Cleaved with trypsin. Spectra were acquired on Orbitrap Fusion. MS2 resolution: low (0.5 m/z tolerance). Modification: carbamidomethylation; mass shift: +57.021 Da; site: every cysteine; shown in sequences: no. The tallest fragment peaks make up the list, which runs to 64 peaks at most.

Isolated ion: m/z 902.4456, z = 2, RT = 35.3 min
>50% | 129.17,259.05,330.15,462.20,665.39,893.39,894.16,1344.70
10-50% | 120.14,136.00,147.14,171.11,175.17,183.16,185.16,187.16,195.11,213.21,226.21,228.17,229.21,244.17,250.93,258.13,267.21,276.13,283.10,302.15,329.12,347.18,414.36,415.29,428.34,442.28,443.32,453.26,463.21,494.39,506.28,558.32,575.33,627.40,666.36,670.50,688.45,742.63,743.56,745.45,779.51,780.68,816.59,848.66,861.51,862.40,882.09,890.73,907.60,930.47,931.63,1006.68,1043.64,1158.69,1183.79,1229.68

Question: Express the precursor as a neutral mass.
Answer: 1802.877 Da, which is the difference m/z − 1.00728 multiplied by 2.

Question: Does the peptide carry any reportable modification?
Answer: Yes, record oxidation on M2.

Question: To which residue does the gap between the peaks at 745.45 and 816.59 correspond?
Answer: The spacing comes out at 71.14. That corresponds to alanine (A), residue mass 71.04.

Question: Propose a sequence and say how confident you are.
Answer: QM(+15.99)AIDADLNAGLIGEEK 99%

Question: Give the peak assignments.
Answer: 330.15 = b3-NH3, 462.20 = y4, 129.17 = y1-H2O, 893.39 = prec-H2O(2+), 1344.70 = y13, 745.45 = y7, 930.47 = y9, 276.13 = b2 or y2, 258.13 = b2-H2O, 1229.68 = y12, 147.14 = y1, 816.59 = y8, 575.33 = y5 or b5, 443.32 = b4-NH3, 1043.64 = y10, 558.32 = b5-NH3 or y5-NH3, 442.28 = b4-H2O, 329.12 = b3-H2O, 931.63 = y9 iso1, 347.18 = b3, 688.45 = y6, 463.21 = y4 iso1, 670.50 = y6-H2O, 1158.69 = y11

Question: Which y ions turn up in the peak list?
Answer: y1, y4, y6, y7, y8, y9, y10, y11, y12 and y13.

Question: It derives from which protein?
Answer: Flagellar biosynthesis protein FlhA (flhA, P57335), residues 164 to 180.

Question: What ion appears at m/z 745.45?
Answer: The ion y7 gives the peak at m/z 745.45; it corresponds to the last 7 residues (GLIGEEK), charge 1+.

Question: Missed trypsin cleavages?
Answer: The peptide contains none.